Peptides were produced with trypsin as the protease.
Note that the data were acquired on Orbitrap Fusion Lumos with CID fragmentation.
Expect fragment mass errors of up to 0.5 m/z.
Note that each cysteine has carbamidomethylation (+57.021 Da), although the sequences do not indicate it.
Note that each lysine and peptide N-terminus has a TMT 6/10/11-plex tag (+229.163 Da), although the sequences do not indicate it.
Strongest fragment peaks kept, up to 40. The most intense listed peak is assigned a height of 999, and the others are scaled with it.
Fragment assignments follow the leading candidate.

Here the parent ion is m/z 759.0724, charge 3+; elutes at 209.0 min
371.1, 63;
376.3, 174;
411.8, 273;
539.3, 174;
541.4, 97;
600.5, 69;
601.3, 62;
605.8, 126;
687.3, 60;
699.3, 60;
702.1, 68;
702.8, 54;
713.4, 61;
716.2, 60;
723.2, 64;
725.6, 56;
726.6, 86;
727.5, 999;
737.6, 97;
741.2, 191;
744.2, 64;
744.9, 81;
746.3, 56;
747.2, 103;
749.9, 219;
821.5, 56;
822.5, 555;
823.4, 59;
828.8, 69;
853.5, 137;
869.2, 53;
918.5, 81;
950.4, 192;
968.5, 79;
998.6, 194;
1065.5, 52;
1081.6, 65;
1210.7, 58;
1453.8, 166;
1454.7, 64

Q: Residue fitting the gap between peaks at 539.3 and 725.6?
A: Difference 186.3, in line with tryptophan (W) (residue mass 186.1).

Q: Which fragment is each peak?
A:
y1+ +K	376.3
y2+ +Y	539.3
y3+ +W	725.6
y4+ +P	822.5
y4++	411.8
y6+ +NE	1065.5
b6+	853.5
b7+ +D	968.5
b8+ +L	1081.6
b8++	541.4
b9+ +E	1210.7
b9++	605.8
b11+ +NE	1453.8
b11++	727.5
b13++ +PW	869.2
b14++ +Y	950.4
y9-H2O++	702.8
y4+ 13C	823.4
b11+ 13C	1454.7

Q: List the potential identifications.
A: INPADIDLENEPWYK
Confidence in the match: very high

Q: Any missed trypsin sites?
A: Missed sites: 0.